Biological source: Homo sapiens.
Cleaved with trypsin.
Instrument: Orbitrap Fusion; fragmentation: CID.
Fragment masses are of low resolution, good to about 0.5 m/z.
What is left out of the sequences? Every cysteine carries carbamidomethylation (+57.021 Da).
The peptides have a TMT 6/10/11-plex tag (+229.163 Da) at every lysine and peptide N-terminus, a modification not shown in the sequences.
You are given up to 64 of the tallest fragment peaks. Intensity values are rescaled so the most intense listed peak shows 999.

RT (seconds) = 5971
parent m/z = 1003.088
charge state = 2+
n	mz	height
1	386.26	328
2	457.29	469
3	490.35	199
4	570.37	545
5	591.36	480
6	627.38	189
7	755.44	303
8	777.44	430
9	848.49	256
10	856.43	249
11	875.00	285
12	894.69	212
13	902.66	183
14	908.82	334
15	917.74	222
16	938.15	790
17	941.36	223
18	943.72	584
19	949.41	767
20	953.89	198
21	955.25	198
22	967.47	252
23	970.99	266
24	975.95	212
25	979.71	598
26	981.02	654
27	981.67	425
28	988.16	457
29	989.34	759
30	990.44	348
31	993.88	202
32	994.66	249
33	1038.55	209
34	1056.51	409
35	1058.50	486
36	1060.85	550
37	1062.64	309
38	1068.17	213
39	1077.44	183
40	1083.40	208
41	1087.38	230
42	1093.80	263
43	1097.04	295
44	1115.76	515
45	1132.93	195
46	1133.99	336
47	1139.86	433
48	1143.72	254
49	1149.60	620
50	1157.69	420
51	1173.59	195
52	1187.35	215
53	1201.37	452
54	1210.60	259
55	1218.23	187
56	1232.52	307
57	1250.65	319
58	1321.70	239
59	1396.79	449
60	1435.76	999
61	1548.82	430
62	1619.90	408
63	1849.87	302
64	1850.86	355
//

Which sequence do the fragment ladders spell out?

In neutral form, the 2+ precursor at m/z 1003.088 has a mass of 2004.161 Da.

Start at 19.018 (water plus a proton) and follow the y series from the C-terminus:
y2 490.35: +471.33 = perhaps K(+229.16) + N (order unknown)
y3 591.36: +101.01 = T
y? 777.44: +186.08 = perhaps W, or A + D, or E + G, or S + V (order unknown)
y? 848.49: +71.05 = A
y? 949.41: +100.92 = T
y? 1062.64: +113.23 = L/I
y? 1149.60: +86.96 = S
y? 1250.65: +101.05 = T
y? 1435.76: +185.11 = perhaps A + N, or G + Q (order unknown)
y? 1548.82: +113.06 = L/I
y? 1619.90: +71.08 = A
Subtract the last y ion from the whole peptide (MH+): 385.27 = perhaps R, or G + V, after taking off the terminal +229.16 (order unknown)

Reading the b ions from the N-terminus, with a proton (1.007) as the start:
b? 386.26: +385.25 = perhaps R, or G + V, after taking off the terminal +229.16 (order unknown)
b? 457.29: +71.03 = A
b? 570.37: +113.08 = L/I
b? 627.38: +57.01 = G
b? 755.44: +128.06 = Q
b? 856.43: +100.99 = T
b? 1056.51: +200.08 = perhaps A + E, or L/I + S, or T + V (order unknown)
b? 1157.69: +101.18 = T

So far the sequence reads (385.25 Da)ALGQTSLTA(186.08 Da)T(471.33 Da), with masses in place of the unread parts. L = Leu or Ile.

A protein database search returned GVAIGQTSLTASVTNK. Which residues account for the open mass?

The gap of 385.25 is [+229.1629]-GV, calculated 385.253.
The gap of 186.08 is SV, calculated 186.100.
The gap of 471.33 is NK[+229.1629], calculated 471.301.
Total: 2004.162 Da calculated, 2004.161 Da from the precursor.

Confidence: very strong
Peak labels: y2 = 490.35, y3 = 591.36, y5 = 777.44, y6 = 848.49, y7 = 949.41, y8 = 1062.64, y9 = 1149.60, y10 = 1250.65, y12 = 1435.76, y13 = 1548.82, y14 = 1619.90, b2 = 386.26, b3 = 457.29, b4 = 570.37, b5 = 627.38, b6 = 755.44, b7 = 856.43, b9 = 1056.51, b10 = 1157.69, b9-H2O = 1038.55, b11-H2O = 1210.60, b13-H2O = 1396.79, precursor-H2O(2+) = 993.88